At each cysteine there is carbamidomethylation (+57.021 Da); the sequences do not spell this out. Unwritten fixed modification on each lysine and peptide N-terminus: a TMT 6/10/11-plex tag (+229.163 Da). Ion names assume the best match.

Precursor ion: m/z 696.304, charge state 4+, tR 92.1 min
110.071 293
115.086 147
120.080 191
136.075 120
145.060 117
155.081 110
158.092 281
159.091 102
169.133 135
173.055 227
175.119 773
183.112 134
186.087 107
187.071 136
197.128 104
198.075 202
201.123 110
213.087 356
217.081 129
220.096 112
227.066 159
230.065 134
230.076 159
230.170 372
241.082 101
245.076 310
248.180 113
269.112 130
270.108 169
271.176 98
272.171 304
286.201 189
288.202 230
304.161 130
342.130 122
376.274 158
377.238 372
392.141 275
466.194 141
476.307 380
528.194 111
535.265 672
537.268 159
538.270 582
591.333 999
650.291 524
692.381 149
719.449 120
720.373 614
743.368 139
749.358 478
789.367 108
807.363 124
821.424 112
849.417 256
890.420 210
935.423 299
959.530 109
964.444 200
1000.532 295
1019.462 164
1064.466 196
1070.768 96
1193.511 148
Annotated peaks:
175.119 y1
288.202 y2
535.265 y4
650.291 y5
749.358 y6
935.423 y8
1064.466 y9
377.238 b1
476.307 b2
591.333 b3
720.373 b4
849.417 b5
964.444 b6
1193.511 b9
158.092 y1-NH3
271.176 y2-NH3
692.381 a4
821.424 a5
145.060 int. DG-CO
155.081 int. GP
173.055 int. DG
186.087 int. GQ
187.071 int. EG
213.087 int. PD
217.081 int. DE-CO
227.066 int. DE-H2O
230.076 int. DGG
245.076 int. DE
270.108 int. GPD
342.130 int. PDE
528.194 int. PDEGE
120.080 immonium F
230.170 tag ion
Leading candidate: FVDEEDGGDGQAGPDEGEVDSCLR
How sure: firm
Modifications: only the fixed ones; Elemental formula: C110[13C]4H173N30[15N]O48S; Explained intensity: 65%; Backbone bonds with an ion: 14 of 23; Order not shown by the fragments: G7-D9, G10-D15, G17-E18, S21-C22

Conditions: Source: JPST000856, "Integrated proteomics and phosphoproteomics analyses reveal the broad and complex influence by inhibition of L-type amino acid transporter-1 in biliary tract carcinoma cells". In terms of species, the sample is from Homo sapiens. Recorded for this sample: strain: KKU-100; material: biliary tract cancer cells; extract: whole proteome. Proteins were subjected to digestion with trypsin. Note that the instrument was Q Exactive.